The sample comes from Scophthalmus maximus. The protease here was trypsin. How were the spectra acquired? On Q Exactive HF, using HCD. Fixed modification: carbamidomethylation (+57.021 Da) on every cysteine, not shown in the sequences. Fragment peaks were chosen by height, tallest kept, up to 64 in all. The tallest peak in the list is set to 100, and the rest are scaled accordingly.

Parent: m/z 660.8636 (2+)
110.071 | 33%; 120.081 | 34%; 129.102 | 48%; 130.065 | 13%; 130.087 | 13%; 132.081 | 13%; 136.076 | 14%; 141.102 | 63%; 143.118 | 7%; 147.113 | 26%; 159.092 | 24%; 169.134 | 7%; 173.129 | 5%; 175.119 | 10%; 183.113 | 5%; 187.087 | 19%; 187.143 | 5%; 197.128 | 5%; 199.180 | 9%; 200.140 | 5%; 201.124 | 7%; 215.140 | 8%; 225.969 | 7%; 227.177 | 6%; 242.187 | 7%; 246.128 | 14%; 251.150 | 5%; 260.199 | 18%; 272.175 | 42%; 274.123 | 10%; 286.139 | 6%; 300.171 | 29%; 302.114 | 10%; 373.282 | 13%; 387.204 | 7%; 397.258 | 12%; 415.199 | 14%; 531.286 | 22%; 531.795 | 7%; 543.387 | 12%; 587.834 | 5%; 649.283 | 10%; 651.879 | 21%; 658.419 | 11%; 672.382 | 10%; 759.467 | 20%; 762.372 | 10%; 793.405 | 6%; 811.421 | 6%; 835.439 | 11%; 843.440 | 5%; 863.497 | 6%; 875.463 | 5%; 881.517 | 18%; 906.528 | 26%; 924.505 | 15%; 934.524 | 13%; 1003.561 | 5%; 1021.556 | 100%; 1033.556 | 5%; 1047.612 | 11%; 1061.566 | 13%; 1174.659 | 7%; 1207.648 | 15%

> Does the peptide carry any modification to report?
None.

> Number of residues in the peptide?
Residue count: 11.

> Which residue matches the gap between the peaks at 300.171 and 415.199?
A residue mass of 115.027, that of aspartate (D), matches the observed gap of 115.028.

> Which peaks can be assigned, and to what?
y1 +K = 147.113; y2 +I = 260.199; y3 +L = 373.282; y5 +GI = 543.387; y6 +D = 658.419; y7 +T = 759.467; y8 +F = 906.528; y9 +D = 1021.556; y10 +W = 1207.648; b2 +LW = 300.171; b3 +D = 415.199; y1-18 = 129.102; y1-17 = 130.087; y2-18 = 242.187; y9-18 = 1003.561; a2 = 272.175; a3 = 387.204; int(IL-28) = 199.180; int(IL) = 227.177; int(DGI) = 286.139; int(WD) = 302.114; immonium F = 120.081; immonium W = 159.092

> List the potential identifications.
LWDFTDGILIK
Estimated confidence: almost certain

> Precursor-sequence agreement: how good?
The theoretical value, m/z 660.8635, yields a relative error of +0.1 ppm.